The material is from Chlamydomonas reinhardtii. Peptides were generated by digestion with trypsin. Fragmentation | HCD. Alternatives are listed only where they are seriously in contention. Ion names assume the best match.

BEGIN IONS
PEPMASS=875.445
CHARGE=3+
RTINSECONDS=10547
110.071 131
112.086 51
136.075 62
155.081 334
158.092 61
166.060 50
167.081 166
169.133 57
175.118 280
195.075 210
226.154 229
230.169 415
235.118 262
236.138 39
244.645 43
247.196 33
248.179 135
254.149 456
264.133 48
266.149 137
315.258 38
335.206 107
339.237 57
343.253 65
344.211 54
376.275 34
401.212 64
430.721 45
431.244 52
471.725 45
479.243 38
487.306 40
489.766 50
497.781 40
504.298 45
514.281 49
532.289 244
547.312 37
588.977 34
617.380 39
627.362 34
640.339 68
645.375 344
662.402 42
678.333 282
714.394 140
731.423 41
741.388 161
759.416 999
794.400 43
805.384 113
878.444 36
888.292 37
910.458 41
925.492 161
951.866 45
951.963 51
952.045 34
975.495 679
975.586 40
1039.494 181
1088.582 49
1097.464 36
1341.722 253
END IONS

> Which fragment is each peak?
759.416 b5; 975.495 y9-CH4SO; 254.149 internal VPG; 230.169 cleaved tag; 645.375 b4; 175.118 y1; 1341.722 y13-CH4SO; 532.289 b3; 1039.494 y9; 741.388 y7-CH4SO; 925.492 b7-H3PO4; 110.071 imm H; 805.384 y7; 640.339 y6-CH4SO; 401.212 y3; 158.092 y1-NH3; 344.211 b1; 431.244 b2; 112.086 imm R-NH3; 1088.582 y10-CH4SO; 514.281 b3-H2O; 504.298 a3; 471.725 y8++; 731.423 a5; 910.458 b15++; 617.380 a4; 878.444 y8-CH4SO; 627.362 b4-H2O

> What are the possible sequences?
{"[+229.1629]-NSTLNPS[+79.9663]PVPGVIPHTGM[+15.9949]VPER": "high"}